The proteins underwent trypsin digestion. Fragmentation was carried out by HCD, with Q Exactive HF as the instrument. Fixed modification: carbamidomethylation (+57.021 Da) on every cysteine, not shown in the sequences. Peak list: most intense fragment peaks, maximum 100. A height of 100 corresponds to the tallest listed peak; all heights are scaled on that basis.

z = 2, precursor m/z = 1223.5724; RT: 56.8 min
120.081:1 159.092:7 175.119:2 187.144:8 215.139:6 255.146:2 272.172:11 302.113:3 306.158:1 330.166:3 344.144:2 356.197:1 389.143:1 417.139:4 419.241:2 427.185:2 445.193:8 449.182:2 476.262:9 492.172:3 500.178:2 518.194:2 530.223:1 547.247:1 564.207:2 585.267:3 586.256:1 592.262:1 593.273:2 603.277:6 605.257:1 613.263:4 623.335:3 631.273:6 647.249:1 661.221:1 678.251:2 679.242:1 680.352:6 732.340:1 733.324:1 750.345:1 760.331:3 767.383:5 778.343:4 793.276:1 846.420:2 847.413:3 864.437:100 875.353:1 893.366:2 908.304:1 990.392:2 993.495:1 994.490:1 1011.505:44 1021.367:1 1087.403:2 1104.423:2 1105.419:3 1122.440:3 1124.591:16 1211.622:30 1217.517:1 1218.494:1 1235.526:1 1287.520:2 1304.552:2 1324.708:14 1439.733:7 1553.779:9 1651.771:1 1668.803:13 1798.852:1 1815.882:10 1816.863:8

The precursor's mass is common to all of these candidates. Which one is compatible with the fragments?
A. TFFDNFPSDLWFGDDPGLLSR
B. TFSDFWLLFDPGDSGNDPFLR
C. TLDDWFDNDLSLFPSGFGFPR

The peptide is TLDDWFDNDLSLFPSGFGFPR (C). Number of matched b and y ions: 1 for A, 1 for B and 24 for C.

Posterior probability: 99%
Peak assignments: 175.12: y1+, 272.17: y2+, 419.24: y3+, 476.26: y4+, 623.34: y5+, 680.35: y6+, 767.38: y7+, 864.44: y8+, 1011.51: y9+, 1124.59: y10+, 1211.62: y11+, 1324.71: y12+, 1439.73: y13+, 1553.78: y14+, 1668.80: y15+, 1815.88: y16+, 215.14: b2+, 330.17: b3+, 445.19: b4+, 631.27: b5+, 778.34: b6+, 893.37: b7+, 1122.44: b9+, 1235.53: b10+, 255.15: y2-NH3+, 846.42: y8-H2O+, 847.41: y8-NH3+, 993.50: y9-H2O+, 1651.77: y15-NH3+, 1798.85: y16-NH3+, 427.19: b4-H2O+, 613.26: b5-H2O+, 760.33: b6-H2O+, 875.35: b7-H2O+, 990.39: b8-NH3+, 1104.42: b9-H2O+, 1105.42: b9-NH3+, 1217.52: b10-H2O+, 1218.49: b10-NH3+, 1304.55: b11-H2O+, 187.14: a2+, 603.28: a5+, 750.35: a6+, 302.11: int DW, 344.14: int LDD, 417.14: int DDW, 449.18: int DWF, 492.17: int FDND, 530.22: int LDDW, 564.21: int DDWF, 593.27: int PSGFGF, 120.08: imm F, 159.09: imm W, 994.49: y9-H2O+ 13C